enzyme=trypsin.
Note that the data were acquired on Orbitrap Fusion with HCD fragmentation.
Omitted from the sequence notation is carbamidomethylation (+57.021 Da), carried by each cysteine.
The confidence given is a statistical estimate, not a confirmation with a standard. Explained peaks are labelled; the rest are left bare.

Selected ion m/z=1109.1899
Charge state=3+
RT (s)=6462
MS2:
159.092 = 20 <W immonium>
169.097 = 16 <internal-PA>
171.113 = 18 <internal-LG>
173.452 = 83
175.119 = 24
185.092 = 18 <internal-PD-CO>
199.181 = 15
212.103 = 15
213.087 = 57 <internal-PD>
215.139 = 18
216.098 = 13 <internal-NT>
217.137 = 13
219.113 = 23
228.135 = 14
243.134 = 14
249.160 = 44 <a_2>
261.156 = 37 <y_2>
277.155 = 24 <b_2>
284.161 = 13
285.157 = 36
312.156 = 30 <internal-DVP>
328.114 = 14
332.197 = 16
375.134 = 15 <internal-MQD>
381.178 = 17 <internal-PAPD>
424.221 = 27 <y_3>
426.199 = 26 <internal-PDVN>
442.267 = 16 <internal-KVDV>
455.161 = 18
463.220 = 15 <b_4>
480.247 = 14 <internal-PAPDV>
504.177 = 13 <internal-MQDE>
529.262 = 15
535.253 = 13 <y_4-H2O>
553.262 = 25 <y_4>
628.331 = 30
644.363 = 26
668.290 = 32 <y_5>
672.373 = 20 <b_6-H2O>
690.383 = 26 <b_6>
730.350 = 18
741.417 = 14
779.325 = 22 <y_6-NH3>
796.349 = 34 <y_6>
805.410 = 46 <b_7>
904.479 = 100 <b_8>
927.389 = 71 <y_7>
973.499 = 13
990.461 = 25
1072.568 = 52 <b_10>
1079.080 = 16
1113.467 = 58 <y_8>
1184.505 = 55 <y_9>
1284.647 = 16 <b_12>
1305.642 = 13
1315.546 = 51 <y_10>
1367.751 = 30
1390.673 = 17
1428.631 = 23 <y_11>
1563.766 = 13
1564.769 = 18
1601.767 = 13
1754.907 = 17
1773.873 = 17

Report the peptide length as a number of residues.
The peptide is 29 residues long.

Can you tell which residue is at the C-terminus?
The residue is lysine (K).

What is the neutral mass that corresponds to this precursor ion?
With 1.00728 as the proton mass, (m/z − 1.00728) × 3 = 3324.548 Da.

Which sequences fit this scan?
1. YLGEKVDVPAPDVNTNGQIMAWMQDEYNK: 0.99

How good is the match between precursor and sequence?
m/z calculated: 1109.1883. Resulting error: +1.4 ppm.

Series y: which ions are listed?
y2, y3, y4, y5, y6, y7, y8, y9, y10 and y11.

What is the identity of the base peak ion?
The ion b_8 gives the peak at m/z 904.479; it corresponds to the first 8 residues (YLGEKVDV), charge 1+.